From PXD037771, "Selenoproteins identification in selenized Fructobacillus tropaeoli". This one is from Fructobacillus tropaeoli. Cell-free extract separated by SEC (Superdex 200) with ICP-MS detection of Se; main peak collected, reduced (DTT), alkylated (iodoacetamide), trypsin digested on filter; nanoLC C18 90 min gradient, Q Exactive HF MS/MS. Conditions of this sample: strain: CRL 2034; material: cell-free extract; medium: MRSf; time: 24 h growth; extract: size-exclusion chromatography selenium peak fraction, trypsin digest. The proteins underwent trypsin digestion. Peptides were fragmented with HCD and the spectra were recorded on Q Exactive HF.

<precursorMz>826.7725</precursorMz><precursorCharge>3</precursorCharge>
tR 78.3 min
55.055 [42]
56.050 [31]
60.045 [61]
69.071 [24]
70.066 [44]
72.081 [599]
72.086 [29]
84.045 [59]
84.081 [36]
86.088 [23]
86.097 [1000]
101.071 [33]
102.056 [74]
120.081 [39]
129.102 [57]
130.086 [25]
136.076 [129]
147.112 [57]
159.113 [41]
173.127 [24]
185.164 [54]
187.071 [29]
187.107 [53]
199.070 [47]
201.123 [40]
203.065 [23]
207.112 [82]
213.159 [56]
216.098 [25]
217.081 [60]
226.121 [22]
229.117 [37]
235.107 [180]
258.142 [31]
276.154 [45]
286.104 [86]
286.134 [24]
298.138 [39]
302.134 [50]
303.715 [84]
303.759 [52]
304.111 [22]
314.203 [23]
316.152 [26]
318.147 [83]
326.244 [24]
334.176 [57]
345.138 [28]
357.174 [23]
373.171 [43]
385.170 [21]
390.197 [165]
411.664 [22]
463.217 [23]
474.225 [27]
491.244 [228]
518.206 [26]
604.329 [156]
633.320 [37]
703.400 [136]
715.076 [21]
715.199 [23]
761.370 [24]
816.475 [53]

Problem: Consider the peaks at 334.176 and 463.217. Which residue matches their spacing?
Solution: Here the gap is 129.041, a match for glutamate (E) with its residue mass of 129.043.

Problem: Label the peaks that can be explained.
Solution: {"imm S": 60.045, "imm V": 72.081, "imm E-H2O": 84.045, "imm K-NH3": 84.081, "imm L/I": 86.097, "imm Q": 101.071, "imm E": 102.056, "y1-H2O+": 129.102, "y1-NH3+": 130.086, "imm Y": 136.076, "y1+": 147.112, "int(SV-CO)": 159.113, "int(LS-CO)": 173.127, "int(IV-CO)": 185.164, "int(EG)": 187.071, "int(SV)": 187.107, "int(SE-H2O)": 199.070, "int(LS)": 201.123, "int(DS)": 203.065, "a2+": 207.112, "int(IV)": 213.159, "int(TN)": 216.098, "int(SE)": 217.081, "int(VE)": 229.117, "b2+": 235.107, "y2-H2O+": 258.142, "y2+": 276.154, "int(SES-H2O)": 286.104, "int(SVD)": 302.134, "int(SES)": 304.111, "int(LIV)": 326.244, "b3+": 334.176, "int(TNE)": 345.138, "int(AVEG)": 357.174, "y3-NH3+": 373.171, "y3+": 390.197, "b4+": 463.217, "y4+": 491.244, "y5+": 604.329, "b6+": 633.320, "y6+": 703.400, "y7+": 816.475}

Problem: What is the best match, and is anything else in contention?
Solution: YAVEGLQALSESVDSLIVITNEK
Reliability: 99%

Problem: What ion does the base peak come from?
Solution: m/z 86.097: imm L/I, the immonium ion of leucine or isoleucine.

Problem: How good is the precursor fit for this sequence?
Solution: The calculated m/z comes out at 826.7706, for an error of +2.2 ppm.

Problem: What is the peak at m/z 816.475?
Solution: m/z 816.475 is assigned as y7+, that is, the last 7 residues (IVITNEK), charge 1+.

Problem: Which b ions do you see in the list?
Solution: b2, b3, b4 and b6.